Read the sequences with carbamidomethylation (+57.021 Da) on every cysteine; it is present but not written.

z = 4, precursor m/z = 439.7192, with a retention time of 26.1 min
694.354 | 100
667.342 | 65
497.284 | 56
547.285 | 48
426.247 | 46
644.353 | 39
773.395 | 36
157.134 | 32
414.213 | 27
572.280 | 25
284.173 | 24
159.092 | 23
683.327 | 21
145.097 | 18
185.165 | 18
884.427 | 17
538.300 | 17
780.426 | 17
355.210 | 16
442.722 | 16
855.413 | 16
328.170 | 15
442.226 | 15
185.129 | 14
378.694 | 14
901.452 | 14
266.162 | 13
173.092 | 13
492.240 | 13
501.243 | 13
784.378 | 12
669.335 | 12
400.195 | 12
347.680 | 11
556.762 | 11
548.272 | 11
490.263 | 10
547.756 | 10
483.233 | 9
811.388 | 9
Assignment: ATQRDPWQEFAAAHK (high, 99%)
Formula: C78H114N24O23; Explained intensity: 51%; Bonds covered: 10 of 14; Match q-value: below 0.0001; Source protein: 30S ribosomal protein S1 (rpsA, A0A0D8FSJ1); Species: Ferrimicrobium acidiphilum; Order not fixed by the main ion series: A1-T2, Q3-D5, H14-K15
Fragment annotation: a2 = 145.097 | immonium W = 159.092 | b2 = 173.092 | y2-H2O = 266.162 | y2 = 284.173 | y3 = 355.210 | internal QRD = 400.195 | y4 = 426.247 | y8-H2O 2+ = 442.226 | y8-NH3 2+ = 442.722 | b8-H2O 2+ = 483.233 | b8 2+ = 492.240 | y5 = 497.284 | internal TQRD = 501.243 | b9-H2O 2+ = 547.756 | b9 2+ = 556.762 | b5 = 572.280 | y6 = 644.353 | b6 = 669.335 | y7 = 773.395 | b7 = 855.413 | y8-NH3 = 884.427 | y8 = 901.452

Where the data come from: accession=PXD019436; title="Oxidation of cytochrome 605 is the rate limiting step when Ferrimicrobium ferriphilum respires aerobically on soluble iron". Sample: Ferrimicrobium acidiphilum DSM 19497. Experimental condition: strain: DSM 19497; material: cells. Enzymatic digestion was performed using trypsin. MS/MS on Orbitrap Fusion, fragmentation by HCD.